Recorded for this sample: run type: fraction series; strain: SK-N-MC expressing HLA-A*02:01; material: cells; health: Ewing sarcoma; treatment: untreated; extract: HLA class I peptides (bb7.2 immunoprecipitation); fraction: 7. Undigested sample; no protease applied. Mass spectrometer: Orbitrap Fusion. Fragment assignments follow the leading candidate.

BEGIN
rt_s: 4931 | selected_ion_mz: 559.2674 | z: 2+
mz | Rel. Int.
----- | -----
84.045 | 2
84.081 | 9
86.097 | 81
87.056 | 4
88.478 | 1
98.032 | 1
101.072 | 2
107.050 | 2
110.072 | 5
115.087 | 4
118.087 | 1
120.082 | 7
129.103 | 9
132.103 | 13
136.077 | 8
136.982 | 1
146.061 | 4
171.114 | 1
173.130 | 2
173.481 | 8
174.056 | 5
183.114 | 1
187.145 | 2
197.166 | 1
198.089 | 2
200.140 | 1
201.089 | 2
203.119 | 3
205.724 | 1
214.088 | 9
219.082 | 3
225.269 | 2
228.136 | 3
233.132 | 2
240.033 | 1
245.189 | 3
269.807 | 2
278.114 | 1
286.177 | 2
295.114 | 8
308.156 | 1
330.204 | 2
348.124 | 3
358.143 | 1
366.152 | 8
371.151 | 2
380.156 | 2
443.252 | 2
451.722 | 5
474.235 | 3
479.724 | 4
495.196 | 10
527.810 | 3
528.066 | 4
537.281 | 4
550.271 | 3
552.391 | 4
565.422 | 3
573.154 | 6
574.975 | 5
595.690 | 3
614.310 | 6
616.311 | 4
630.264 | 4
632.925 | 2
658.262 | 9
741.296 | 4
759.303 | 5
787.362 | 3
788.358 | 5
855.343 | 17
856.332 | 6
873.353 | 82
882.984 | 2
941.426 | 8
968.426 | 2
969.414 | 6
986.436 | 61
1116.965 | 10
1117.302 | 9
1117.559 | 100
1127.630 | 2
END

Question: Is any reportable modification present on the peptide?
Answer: Yes, it carries oxidation on M2.

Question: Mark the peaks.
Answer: 132.10 y1 | 245.19 y2 | 295.11 b2 | 366.15 b3 | 495.20 b4 | 658.26 b5 | 759.30 b6 | 873.35 b7 | 986.44 b8 | 443.25 y4-17 | 741.30 b6-18 | 855.34 b7-18 | 856.33 b7-17 | 968.43 b8-18 | 969.41 b8-17 | 630.26 a5 | 550.27 precursor-18(2+) | 200.14 int. NI-28 | 201.09 int. AE | 219.08 int. M(+15.99)A | 228.14 int. NI | 348.12 int. M(+15.99)AE | 84.05 immonium E-18 | 86.10 immonium L/I | 87.06 immonium N | 120.08 immonium F | 136.08 immonium Y

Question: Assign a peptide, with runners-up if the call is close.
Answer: FM(+15.99)AEYTNII (confidence 0.99)

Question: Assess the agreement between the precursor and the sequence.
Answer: Compared with the calculated m/z (559.2654), the error amounts to +3.7 ppm.

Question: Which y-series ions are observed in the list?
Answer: y1 and y2.